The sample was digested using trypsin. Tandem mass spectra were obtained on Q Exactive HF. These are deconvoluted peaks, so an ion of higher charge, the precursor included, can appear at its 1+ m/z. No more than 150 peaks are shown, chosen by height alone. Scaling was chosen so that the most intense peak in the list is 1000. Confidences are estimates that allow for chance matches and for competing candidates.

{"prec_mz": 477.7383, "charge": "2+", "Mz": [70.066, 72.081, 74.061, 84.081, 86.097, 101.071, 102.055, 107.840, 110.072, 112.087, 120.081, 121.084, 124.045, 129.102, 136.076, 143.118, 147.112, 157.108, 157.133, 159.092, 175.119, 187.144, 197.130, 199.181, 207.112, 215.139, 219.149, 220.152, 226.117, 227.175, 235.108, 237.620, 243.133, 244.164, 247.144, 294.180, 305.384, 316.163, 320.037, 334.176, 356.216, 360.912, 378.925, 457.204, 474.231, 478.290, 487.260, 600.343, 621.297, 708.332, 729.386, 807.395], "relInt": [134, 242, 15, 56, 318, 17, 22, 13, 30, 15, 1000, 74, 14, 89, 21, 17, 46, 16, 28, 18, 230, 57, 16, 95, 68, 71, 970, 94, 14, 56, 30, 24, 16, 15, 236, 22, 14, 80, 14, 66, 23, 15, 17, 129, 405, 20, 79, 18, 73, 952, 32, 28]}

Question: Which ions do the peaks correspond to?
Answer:
P immonium	70.07
V immonium	72.08
R-NH3 immonium	112.09
F immonium	120.08
F immonium isotope	121.08
y1-H2O+	157.11
y1+	175.12
int SF-CO	207.11
a2+	219.15
a2+ isotope	220.15
int SF	235.11
y4++	237.62
b2+	247.14
b3-H2O+	316.16
b3+	334.18
y4-NH3+	457.20
y4+	474.23
y5+	621.30
y6+	708.33
y7+	807.40

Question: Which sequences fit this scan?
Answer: FVSFPSDR
How sure: 99%

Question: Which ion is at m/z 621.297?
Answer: Ion y5+ is the peak at m/z 621.297: the last 5 residues (FPSDR), charge 1+.